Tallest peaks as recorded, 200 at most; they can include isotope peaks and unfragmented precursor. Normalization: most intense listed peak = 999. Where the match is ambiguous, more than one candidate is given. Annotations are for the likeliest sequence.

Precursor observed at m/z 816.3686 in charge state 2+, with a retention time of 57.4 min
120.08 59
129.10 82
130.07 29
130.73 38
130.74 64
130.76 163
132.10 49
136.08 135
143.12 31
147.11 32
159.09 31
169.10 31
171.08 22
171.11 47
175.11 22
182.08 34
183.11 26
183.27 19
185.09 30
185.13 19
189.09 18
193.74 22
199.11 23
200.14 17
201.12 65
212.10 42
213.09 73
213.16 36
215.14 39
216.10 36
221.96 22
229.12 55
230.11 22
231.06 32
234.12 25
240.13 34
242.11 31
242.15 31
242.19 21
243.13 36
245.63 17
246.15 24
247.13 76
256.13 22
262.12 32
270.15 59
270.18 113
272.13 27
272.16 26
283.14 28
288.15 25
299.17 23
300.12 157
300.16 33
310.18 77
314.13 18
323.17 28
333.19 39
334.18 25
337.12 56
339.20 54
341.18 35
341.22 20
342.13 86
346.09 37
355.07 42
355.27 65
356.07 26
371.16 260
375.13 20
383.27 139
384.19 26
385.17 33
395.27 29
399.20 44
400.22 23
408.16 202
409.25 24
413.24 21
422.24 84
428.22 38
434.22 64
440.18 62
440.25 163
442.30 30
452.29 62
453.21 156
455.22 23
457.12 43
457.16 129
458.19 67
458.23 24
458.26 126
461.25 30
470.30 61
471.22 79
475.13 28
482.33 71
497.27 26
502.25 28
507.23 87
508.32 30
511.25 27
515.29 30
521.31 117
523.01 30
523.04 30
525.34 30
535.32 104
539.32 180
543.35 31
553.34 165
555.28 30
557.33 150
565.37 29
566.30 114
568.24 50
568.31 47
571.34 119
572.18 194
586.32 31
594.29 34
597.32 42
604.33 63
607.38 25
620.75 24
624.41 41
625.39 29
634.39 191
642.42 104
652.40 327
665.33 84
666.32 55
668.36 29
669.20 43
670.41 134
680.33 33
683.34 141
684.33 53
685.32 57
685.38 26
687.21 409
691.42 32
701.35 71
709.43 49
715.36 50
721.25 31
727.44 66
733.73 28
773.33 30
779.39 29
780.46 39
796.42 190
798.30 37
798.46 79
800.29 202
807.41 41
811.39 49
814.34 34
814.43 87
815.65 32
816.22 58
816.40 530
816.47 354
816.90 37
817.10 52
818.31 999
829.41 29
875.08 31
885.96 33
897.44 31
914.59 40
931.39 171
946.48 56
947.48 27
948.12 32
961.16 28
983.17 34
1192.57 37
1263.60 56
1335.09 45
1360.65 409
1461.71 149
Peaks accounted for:
ion	m/z
y1 +L	132.10
y2 +D	247.13
y6	721.25
y7 +P	818.31
y8 +L	931.39
b2 +EV	229.12
b3 +A	300.16
b4 +Q	428.22
b7 +TTA	701.35
b8 +L	814.43
y7-H2O	800.29
b5-H2O	511.25
b7-H2O	683.34
b7-NH3	684.33
b8-H2O	796.42
a2	201.12
a3	272.16
a4	400.22
internal-VAQ	299.17
internal-PDE	342.13
internal-DDD	346.09
internal-PDED	457.16
internal-DEDD	475.13
internal-PDEDD	572.18
internal-PDEDDD	687.21
Ranked matches:
1. EVAQTTALPDEDDDL: secure, 99%
Mods: none
Formula: C67H106N16O31
Error: +1.0 ppm
From protein: GTP-binding nuclear protein Ran (RAN, P62826)
Location: 202-216
Species: Homo sapiens
Neutral mass: 1630.723 Da
Order not shown by the fragments: E1-V2, T5-A7, D10-D13

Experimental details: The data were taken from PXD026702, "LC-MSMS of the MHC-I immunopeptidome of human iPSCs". The sample was taken from Homo sapiens. These peptides were analyzed without prior protease digestion. Instrument | Q Exactive HF.